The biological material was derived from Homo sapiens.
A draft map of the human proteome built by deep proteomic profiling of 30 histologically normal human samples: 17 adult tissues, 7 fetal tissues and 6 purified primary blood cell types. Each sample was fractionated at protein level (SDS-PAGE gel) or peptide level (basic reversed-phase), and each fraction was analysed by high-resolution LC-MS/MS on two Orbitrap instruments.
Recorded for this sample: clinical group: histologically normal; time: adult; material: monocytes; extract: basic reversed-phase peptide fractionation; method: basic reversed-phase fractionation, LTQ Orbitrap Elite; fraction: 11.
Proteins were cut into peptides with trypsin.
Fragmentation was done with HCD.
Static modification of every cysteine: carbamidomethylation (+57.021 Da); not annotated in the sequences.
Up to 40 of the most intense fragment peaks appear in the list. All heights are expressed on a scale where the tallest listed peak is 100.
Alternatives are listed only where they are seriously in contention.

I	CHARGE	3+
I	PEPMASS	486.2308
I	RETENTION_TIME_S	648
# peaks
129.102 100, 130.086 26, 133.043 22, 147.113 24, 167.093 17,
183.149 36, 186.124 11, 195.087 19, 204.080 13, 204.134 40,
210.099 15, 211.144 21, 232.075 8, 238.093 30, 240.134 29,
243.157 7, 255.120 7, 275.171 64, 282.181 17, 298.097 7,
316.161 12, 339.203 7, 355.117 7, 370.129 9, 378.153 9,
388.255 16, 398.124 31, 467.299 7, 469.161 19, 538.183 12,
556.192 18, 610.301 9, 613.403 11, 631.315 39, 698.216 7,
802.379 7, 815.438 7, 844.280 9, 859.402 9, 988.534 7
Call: [+43.0058]-GHCASCQKPIAGK
Confidence: near certain
Formula: C58H97N21O19S2
Error: -0.4 ppm
Protein match: Leupaxin (LPXN, O60711)
Location: 150-162
Neutral mass: 1455.671 Da
Order not shown by the fragments: G1-H2, C6-Q7
Annotation: {"129.102": "y1-H2O+", "130.086": "y1-NH3+", "133.043": "C(cam) immonium", "147.113": "y1+", "183.149": "internal-PI-CO", "186.124": "y2-H2O+", "204.080": "internal-CA-CO", "204.134": "y2+", "210.099": "a2+", "211.144": "internal-PI", "232.075": "internal-CA", "238.093": "b2+", "243.157": "y5++", "275.171": "y3+", "282.181": "internal-PIA", "298.097": "internal-HC", "339.203": "internal-PIAG", "370.129": "a3+", "388.255": "y4+", "398.124": "b3+", "467.299": "internal-QKPI", "469.161": "b4+", "538.183": "b5-H2O+", "556.192": "b5+", "610.301": "y11++", "613.403": "y6+", "698.216": "b6-H2O+", "844.280": "b7+"}